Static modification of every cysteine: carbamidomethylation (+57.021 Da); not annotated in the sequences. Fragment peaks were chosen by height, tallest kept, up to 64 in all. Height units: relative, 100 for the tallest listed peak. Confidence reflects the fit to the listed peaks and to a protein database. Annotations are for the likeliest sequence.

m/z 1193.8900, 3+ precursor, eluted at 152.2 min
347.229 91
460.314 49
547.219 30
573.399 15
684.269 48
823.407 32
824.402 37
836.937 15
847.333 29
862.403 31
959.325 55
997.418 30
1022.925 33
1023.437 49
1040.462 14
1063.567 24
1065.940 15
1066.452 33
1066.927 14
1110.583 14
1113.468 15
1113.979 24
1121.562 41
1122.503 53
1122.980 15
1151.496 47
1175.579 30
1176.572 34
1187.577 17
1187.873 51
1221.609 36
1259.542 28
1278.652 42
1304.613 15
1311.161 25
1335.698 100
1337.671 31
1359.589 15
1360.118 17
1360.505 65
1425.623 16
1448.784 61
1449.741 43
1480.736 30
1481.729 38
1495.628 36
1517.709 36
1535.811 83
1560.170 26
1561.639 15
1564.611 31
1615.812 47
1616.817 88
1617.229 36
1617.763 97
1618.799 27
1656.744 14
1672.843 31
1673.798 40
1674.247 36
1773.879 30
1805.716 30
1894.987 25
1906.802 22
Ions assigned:
y3: 347.229
y4: 460.314
y5: 573.399
y11: 1063.567
y14: 1278.652
y15: 1335.698
y16: 1448.784
y17: 1535.811
y18: 1672.843
y18^2+: 836.937
y23^2+: 1110.583
y26^2+: 1311.161
b4: 547.219
b5: 684.269
b7: 959.325
b10: 1360.505
b12: 1564.611
b13^2+: 847.333
b16^2+: 1022.925
b17^2+: 1066.452
b18^2+: 1122.980
b19^2+: 1151.496
b25^2+: 1359.589
b30^2+: 1617.229
b18-18^2+: 1113.979
b28-17^2+: 1495.628
prec-18^3+: 1187.873
Best match: KECEHCDCLQGFQ(+0.98)LTHSLGGGTGSGMGTLLISK
Confidence: very likely, 95%
Elemental formula: C148H239N43O52S4
Theoretical neutral mass: 3578.6262 Da
Precursor error: +6.1 ppm
Matched intensity: 48%
Bond coverage: 16 of 32
Protein's organism: Homo sapiens
Precursor neutral mass: 3578.648 Da
Stretches of unproven order: K1-E4, C6-D7, C8-Q10, G11-F12, L14-T15, G20-T22, G23-G25, M26-T28, I31-K33

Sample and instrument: The sample under study is from Homo sapiens. Sample conditions: strain: OVISE; material: cultured cells; genotype: ARID1A mutant with tet-inducible wild-type ARID1A; treatment: doxycycline (ARID1A induction); dose: 1 µg/ml; time: 96 h; medium: RPMI 1640 with 10% fetal calf serum. Digested with trypsin. The fragmentation method was HCD.